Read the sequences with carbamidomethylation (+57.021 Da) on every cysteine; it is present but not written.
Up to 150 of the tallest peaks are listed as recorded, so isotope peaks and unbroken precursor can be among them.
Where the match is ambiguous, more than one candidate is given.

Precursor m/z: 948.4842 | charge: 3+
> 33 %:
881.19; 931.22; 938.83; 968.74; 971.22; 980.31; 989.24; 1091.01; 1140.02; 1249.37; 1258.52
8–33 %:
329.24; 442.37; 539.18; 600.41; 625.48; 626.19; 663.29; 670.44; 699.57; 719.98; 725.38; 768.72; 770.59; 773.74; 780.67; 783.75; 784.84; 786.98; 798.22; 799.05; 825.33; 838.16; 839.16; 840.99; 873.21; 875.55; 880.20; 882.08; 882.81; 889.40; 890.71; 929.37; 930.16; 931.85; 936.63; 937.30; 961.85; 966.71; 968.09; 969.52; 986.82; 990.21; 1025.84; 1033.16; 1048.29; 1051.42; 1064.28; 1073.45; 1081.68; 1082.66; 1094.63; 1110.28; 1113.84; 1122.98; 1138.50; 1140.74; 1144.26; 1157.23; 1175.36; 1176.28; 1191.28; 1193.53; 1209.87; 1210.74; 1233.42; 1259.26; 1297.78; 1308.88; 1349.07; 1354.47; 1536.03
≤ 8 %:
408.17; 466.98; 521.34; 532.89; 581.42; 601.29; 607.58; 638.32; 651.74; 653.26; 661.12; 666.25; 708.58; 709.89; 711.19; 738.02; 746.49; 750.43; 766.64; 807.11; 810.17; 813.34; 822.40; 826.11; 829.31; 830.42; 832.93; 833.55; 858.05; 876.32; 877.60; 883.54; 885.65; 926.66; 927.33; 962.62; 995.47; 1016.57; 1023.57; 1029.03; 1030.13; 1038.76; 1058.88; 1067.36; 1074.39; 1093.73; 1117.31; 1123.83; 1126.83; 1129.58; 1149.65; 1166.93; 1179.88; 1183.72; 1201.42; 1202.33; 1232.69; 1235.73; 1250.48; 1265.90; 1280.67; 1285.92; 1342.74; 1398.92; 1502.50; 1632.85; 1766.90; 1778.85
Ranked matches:
#1 ADS(ph)AGSGAAGLRPSASVNLLTPAVSAIPGR (0.50)
#2 ADSAGSGAAGLRPS(ph)ASVNLLTPAVSAIPGR (0.20)
#3 ADSAGS(ph)GAAGLRPSASVNLLTPAVSAIPGR (0.15)
#4 ADSAGSGAAGLRPSAS(ph)VNLLTPAVSAIPGR (0.05)
Too few site-determining ions to place the modification firmly.
Interpreted peaks, assuming the first: 329.24 -> y3 | 442.37 -> y4 | 600.41 -> y6 | 699.57 -> y7 | 770.59 -> y8 | 968.74 -> y10 | 1081.68 -> y11 | 1308.88 -> y13 | 783.75 -> y16++ | 875.55 -> y18++ | 1038.76 -> y21++ | 1138.50 -> y24++ | 626.19 -> b7 | 825.33 -> b10 | 1094.63 -> b12 | 768.72 -> b17++ | 938.83 -> b20++ | 989.24 -> b21++ | 1122.98 -> b24++ | 1258.52 -> b27++ | 750.43 -> b9-H2O | 1093.73 -> b13-H3PO4 | 832.93 -> b19-H3PO4++ | 873.21 -> b19-H2O++ | 889.40 -> b20-H3PO4++ | 980.31 -> b21-H2O++ | 1064.28 -> b23-H2O++ | 1113.84 -> b24-H2O++ | 1117.31 -> b25-H3PO4++ | 1157.23 -> b25-H2O++ | 1249.37 -> b27-H2O++ | 1297.78 -> b28-H2O++ | 601.29 -> y6 M+1 | 1082.66 -> y11 M+1

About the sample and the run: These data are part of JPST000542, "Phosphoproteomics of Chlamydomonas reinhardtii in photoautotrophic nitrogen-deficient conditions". Phosphopeptide-enriched digests of Chlamydomonas cells analysed by LC-MS/MS on an LTQ Orbitrap. The sample: organism: Chlamydomonas reinhardtii; material: cells; genotype: wild type; medium: photoautotrophic, nitrogen-deficient, air with 5% CO2. Proteolytic enzyme: trypsin. The instrument in this experiment was LTQ Orbitrap. Low-resolution MS/MS; allow 0.5 m/z on fragment masses.